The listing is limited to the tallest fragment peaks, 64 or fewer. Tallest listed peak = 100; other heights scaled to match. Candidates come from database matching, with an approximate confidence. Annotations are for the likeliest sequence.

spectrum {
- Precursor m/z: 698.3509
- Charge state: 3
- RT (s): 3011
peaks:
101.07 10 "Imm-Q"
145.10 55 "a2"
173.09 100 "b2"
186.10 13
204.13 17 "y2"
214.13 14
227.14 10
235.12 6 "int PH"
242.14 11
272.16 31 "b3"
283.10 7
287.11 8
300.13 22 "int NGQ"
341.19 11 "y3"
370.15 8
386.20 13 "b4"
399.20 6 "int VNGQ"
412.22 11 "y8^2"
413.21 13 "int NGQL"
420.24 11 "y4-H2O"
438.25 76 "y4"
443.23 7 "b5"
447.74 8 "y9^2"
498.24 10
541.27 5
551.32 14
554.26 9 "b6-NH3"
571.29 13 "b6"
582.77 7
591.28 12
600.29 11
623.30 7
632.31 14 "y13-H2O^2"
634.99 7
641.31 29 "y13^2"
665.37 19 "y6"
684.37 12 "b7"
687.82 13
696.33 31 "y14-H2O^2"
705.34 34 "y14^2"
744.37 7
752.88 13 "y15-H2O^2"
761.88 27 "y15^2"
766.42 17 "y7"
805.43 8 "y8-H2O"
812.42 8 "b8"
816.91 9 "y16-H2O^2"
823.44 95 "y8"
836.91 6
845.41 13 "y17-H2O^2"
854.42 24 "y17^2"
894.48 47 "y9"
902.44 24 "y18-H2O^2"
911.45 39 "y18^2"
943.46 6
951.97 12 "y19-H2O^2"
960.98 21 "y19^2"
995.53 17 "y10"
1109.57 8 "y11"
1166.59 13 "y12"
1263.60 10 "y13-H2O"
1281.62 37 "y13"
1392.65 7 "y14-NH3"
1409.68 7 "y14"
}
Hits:
#1 TAVNGQLQN[Deamidated]GNTAGTNLPHGK, secure, 99%
Mods: deamidation on N9 | Intensity explained: 85% | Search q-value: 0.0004 | Observed mass: 2092.031 Da | Order not shown by the fragments: T1-A2, N16-L17, G20-K21

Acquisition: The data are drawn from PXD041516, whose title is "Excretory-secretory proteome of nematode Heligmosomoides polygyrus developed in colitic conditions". The sample analysed here came from Heligmosomoides polygyrus bakeri. Proteins were cut into peptides with trypsin. Mass spectrometer used: LTQ Orbitrap Elite.